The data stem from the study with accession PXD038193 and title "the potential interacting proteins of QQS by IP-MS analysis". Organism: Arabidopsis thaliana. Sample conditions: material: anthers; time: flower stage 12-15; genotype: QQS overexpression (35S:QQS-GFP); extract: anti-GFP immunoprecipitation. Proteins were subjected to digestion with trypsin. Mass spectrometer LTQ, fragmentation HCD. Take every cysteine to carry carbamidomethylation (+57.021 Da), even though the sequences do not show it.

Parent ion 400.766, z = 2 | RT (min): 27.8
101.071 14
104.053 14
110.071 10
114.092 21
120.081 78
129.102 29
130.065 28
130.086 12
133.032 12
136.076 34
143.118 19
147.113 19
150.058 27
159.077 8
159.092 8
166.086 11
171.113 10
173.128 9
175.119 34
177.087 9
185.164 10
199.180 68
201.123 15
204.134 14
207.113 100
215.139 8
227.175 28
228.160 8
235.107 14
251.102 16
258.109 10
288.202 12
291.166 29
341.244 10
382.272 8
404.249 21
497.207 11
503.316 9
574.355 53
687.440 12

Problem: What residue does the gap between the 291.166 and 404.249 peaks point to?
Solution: The spacing comes out at 113.083. That corresponds to leucine or isoleucine (L/I), residue mass 113.084.

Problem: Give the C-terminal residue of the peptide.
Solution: Lysine (K)

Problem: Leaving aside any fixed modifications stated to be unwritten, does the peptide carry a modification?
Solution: None to report.

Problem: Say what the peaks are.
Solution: 147.11 y1, 204.13 y2, 291.17 y3, 404.25 y4, 503.32 y5, 574.36 y6, 687.44 y7, 227.18 b2, 129.10 y1-18, 130.09 y1-17, 199.18 a2

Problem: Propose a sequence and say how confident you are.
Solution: LLAVLSGK - 0.99

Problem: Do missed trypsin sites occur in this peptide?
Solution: No site was missed.

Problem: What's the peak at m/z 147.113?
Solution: m/z 147.113, ion y1, the last residue (K), charge 1+.

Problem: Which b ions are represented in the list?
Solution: b2.

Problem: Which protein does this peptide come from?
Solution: Large ribosomal subunit protein P2z (RPP2A, P51407), residues 8 to 15 (not unique: other genes encoding it, 5).